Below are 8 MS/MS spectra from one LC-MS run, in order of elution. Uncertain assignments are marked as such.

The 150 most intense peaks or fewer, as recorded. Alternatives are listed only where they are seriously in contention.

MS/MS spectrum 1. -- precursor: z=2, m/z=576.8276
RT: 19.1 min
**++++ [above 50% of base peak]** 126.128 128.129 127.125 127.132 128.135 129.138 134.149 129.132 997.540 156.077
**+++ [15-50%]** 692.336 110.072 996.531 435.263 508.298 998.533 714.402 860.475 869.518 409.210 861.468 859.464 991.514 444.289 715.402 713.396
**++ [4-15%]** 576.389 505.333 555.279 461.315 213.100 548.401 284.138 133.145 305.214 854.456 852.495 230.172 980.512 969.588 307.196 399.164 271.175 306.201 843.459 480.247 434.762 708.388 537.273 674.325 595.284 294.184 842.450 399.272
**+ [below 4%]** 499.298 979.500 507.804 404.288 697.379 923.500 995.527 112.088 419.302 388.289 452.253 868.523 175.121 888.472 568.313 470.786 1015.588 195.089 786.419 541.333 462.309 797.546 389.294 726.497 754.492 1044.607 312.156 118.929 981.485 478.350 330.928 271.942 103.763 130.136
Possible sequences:
1. (+304.21)-RPPVDAGH: firm
PTMs: a TMTpro tag on the N-terminus; Explained intensity: 65%; Organism: Mus musculus
Peak identities: tag reporter 126.128, tag reporter 128.129, tag reporter 127.125, tag reporter 127.132, tag reporter 128.135, tag reporter 129.138, tag reporter 134.149, tag reporter 129.132, y1+ 156.077, y7+ 692.336, imm(H) 110.072, b5++ 435.263, b5+ 869.518, int PPVD 409.210, b1+ 461.315, y2+ 213.100, y3+ 284.138, tag reporter 133.145, tag ion 305.214, b5-NH3+ 852.495, y4+ 399.164, int PPVDA 480.247, int PPVDAG 537.273, y7-H2O+ 674.325, y6+ 595.284, int PPV 294.184, b7++ 499.298, imm(R-NH3) 112.088, parent-NH3++ 568.313, b6++ 470.786, y2-H2O+ 195.089, b2-NH3+ 541.333, a4+ 726.497, b4+ 754.492, int PVD 312.156, tag reporter 130.136

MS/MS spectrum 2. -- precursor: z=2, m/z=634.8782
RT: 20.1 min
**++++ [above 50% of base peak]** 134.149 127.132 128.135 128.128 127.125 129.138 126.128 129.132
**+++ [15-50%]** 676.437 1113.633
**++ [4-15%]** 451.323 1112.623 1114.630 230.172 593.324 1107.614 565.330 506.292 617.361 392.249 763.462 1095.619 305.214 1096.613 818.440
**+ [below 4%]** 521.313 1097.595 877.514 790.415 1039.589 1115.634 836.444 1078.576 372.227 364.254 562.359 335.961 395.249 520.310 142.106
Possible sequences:
1. (+304.21)-SGGPSQK(+304.21): tentative
Peak identities: tag reporter 134.149, tag reporter 127.132, tag reporter 128.135, tag reporter 128.128, tag reporter 127.125, tag reporter 129.138, tag reporter 126.128, tag reporter 129.132, y1+ 451.323, b3+ 506.292, b1+ 392.249, y4+ 763.462, tag ion 305.214, b6+ 818.440, y6+ 877.514, a1+ 364.254, y2-NH3+ 562.359

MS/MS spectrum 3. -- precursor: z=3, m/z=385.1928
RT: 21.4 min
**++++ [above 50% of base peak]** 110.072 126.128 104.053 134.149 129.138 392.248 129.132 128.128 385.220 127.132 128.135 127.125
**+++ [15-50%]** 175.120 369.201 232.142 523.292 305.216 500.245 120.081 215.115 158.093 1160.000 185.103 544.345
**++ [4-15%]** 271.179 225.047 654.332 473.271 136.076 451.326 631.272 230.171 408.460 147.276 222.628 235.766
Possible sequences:
1. (+304.21)-MSMMGHR: good
PTMs: a TMTpro tag on the N-terminus; Explained intensity: 72%; Organism: Mus musculus
Peak identities: imm(H) 110.072, tag reporter 126.128, imm(M) 104.053, tag reporter 134.149, tag reporter 129.138, tag reporter 129.132, tag reporter 128.128, tag reporter 127.132, tag reporter 128.135, tag reporter 127.125, y1+ 175.120, y3+ 369.201, b2+ 523.292, tag ion 305.216, y4+ 500.245, y1-NH3+ 158.093, y3++ 185.103, b3+ 654.332, y5+ 631.272

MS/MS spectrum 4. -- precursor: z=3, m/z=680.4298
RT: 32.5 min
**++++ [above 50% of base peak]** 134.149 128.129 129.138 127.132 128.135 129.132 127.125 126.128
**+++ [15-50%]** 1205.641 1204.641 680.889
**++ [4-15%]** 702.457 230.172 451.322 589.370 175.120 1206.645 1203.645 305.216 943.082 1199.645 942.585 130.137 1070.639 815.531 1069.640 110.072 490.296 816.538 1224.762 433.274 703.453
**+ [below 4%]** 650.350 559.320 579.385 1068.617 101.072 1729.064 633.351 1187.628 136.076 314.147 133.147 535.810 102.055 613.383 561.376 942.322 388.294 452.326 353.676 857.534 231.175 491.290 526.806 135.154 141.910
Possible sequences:
1. (+304.21)-QGVLLPDK(+304.21)EK(+304.21): firm
PTMs: a TMTpro tag on the N-terminus, a TMTpro tag on K8 and a TMTpro tag on K10; Explained intensity: 80%; Organism: Mus musculus
Peak identities: tag reporter 134.149, tag reporter 128.129, tag reporter 129.138, tag reporter 127.132, tag reporter 128.135, tag reporter 129.132, tag reporter 127.125, tag reporter 126.128, b4+ 702.457, y1+ 451.322, b3+ 589.370, tag ion 305.216, tag reporter 130.137, b5+ 815.531, b2+ 490.296, b5+ iso1 816.538, y5+ 1224.762, b1+ 433.274, imm(Q) 101.072, tag reporter 133.147, imm(E) 102.055, a3+ 561.376, y1+ iso1 452.326, tag reporter 135.154

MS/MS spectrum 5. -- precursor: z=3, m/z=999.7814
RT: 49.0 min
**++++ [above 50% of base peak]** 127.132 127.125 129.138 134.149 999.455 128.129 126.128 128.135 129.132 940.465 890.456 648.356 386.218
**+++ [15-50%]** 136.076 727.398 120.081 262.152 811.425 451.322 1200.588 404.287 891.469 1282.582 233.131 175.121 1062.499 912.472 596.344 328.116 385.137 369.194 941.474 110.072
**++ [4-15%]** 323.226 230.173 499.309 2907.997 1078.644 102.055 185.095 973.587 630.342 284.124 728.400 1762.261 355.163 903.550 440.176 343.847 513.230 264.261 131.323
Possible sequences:
1. (+304.21)-VEDYEPYPDDGMGYGDYPMLPNR: firm
PTMs: a TMTpro tag on the N-terminus; Explained intensity: 75%
Peak identities: tag reporter 127.132, tag reporter 127.125, tag reporter 129.138, tag reporter 134.149, tag reporter 128.129, tag reporter 126.128, tag reporter 128.135, tag reporter 129.132, b5+ 940.465, y7+ 890.456, b3+ 648.356, y3+ 386.218, imm(Y) 136.076, y6+ 727.398, b4+ 811.425, b7+ 1200.588, b1+ 404.287, y11+ 1282.582, y1+ 175.121, y9+ 1062.499, a5+ 912.472, int PDD 328.116, int PDDG 385.137, y3-NH3+ 369.194, b5+ iso1 941.474, y4+ 499.309, imm(E) 102.055, y3-NH3++ 185.095, y5+ 630.342, y6+ iso1 728.400

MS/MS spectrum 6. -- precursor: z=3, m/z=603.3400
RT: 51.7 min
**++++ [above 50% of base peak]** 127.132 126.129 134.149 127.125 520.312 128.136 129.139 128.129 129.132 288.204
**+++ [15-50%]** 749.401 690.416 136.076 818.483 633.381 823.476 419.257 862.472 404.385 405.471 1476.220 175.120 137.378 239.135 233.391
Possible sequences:
1. (+304.21)-NTIGQVAAGAFADLR: firm
PTMs: a TMTpro tag on the N-terminus; Explained intensity: 78%; Organism: Mus musculus
Peak identities: tag reporter 127.132, tag reporter 126.129, tag reporter 134.149, tag reporter 127.125, b2+ 520.312, tag reporter 128.136, tag reporter 129.139, tag reporter 128.129, tag reporter 129.132, y2+ 288.204, y7+ 749.401, b4+ 690.416, b5+ 818.483, b3+ 633.381, b1+ 419.257, y1+ 175.120

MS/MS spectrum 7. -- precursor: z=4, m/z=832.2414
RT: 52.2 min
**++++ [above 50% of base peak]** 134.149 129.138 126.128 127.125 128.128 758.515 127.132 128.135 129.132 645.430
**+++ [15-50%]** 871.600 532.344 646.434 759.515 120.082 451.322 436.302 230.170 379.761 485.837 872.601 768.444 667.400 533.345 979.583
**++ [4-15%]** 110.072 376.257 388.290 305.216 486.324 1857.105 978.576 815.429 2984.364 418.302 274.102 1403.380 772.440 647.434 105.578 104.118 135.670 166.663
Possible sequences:
1. (+304.21)-LNIIIVSEGAIDMQNK(+304.21)PITSEK(+304.21): good
PTMs: a TMTpro tag on the N-terminus, a TMTpro tag on K16 and a TMTpro tag on K22; Explained intensity: 79%; Organism: Mus musculus
Peak identities: tag reporter 134.149, tag reporter 129.138, tag reporter 126.128, tag reporter 127.125, tag reporter 128.128, b4+ 758.515, tag reporter 127.132, tag reporter 128.135, tag reporter 129.132, b3+ 645.430, b5+ 871.600, b2+ 532.344, b3+ iso1 646.434, b4+ iso1 759.515, y1+ 451.322, b5+ iso1 872.601, y4+ 768.444, y3+ 667.400, b2+ iso1 533.345, tag ion 305.216, b1+ 418.302, b3+ iso2 647.434

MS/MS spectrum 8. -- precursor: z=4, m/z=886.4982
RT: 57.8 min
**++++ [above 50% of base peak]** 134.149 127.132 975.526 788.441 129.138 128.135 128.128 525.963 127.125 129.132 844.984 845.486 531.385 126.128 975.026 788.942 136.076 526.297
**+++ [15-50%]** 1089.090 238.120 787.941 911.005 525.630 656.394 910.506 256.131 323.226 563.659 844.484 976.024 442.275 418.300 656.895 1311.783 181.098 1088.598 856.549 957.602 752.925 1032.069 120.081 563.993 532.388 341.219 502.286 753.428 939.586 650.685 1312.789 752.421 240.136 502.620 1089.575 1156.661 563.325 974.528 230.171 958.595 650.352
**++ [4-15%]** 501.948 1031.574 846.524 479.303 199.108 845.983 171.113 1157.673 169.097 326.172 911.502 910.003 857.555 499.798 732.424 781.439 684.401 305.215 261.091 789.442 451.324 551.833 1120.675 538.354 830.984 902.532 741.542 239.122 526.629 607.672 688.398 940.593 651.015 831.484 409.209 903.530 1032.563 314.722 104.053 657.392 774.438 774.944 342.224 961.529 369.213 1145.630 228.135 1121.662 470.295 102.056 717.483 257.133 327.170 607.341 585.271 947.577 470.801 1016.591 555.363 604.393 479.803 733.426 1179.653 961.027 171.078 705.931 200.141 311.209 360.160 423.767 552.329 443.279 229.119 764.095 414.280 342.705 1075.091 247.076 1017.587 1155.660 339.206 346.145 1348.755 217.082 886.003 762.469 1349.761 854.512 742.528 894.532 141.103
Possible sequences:
1. (+304.21)-LLPLDTYVESPAAVMDLVPSDK(+304.21)EK(+304.21): good
PTMs: a TMTpro tag on the N-terminus, a TMTpro tag on K22 and a TMTpro tag on K24; Explained intensity: 40%; Organism: Mus musculus
Peak identities: tag reporter 134.149, tag reporter 127.132, tag reporter 129.138, tag reporter 128.135, tag reporter 128.128, tag reporter 127.125, tag reporter 129.132, b2+ 531.385, tag reporter 126.128, imm(Y) 136.076, int SPA-H2O 238.120, y6++ 656.394, int SPA 256.131, b1+ 418.300, y6++ iso1 656.895, y6+ 1311.783, b5+ 856.549, b6+ 957.602, b2+ iso1 532.388, b6-H2O+ 939.586, y6+ iso1 1312.789, int PAA 240.136, int PLD 326.172, b5+ iso1 857.555, y15+++ 732.424, tag ion 305.215, y1+ 451.324, b7+ 1120.675, int SPA-H2O iso1 239.122, b6-H2O+ iso1 940.593, imm(M) 104.053, y6++ iso2 657.392, imm(E) 102.056, int SPA iso1 257.133, int SPAA 327.170, int PAAVMD 585.271, y7++ 705.931, int MDL 360.160, int PAAV 339.206, int VMD 346.145, y8++ 762.469
Another precursor seems to contribute: (+304.21)-VLSLETSVSELSSQLNESK(+304.21), 3+, precursor 886.83. Ions: y2+ 538.354, b4+ 717.483, y4+ 781.439, b5+ 846.524, y5+ 894.532, b6+ 947.577, b10+ 1349.761

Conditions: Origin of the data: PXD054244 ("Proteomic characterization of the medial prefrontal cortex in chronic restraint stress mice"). Sampled organism(s): Mus musculus. Experimental condition: material: medial prefrontal cortex. enzyme=trypsin. MS used: Orbitrap Fusion Lumos.